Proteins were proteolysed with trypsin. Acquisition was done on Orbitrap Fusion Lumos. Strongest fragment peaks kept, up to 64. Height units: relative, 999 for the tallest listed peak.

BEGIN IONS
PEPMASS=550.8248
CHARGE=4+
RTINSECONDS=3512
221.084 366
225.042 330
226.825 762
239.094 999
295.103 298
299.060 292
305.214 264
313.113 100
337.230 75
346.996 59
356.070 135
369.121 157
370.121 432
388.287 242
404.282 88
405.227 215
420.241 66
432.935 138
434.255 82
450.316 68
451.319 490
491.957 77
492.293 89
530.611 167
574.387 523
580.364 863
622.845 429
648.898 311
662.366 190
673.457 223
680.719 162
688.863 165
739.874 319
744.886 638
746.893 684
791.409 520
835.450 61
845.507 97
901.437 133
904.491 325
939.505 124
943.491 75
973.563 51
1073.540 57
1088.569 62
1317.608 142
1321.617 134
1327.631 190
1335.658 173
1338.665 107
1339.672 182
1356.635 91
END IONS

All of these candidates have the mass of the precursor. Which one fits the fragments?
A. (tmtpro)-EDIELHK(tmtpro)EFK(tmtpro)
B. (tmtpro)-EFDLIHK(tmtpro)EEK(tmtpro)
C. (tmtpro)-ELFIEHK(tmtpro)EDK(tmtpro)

Option: A; peptide: (tmtpro)-EDIELHK(tmtpro)EFK(tmtpro). A count of matched b and y ions gives 9 for A, 3 for B and 2 for C.

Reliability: confident
Annotated peaks: [(451.319, "y1"), (580.364, "y4++"), (648.898, "y5++"), (432.935, "y5+++"), (434.255, "b1"), (662.366, "b3"), (791.409, "b4"), (904.491, "b5"), (491.957, "b7+++"), (305.214, "cleaved tag"), (492.293, "b7+++ isotope")]
Apparently also in the isolation window: (tmtpro)-VVAVGDQVEK(tmtpro)/3 at m/z 551.33, with b3 574.387, b4 673.457, b6 845.507, b7 973.563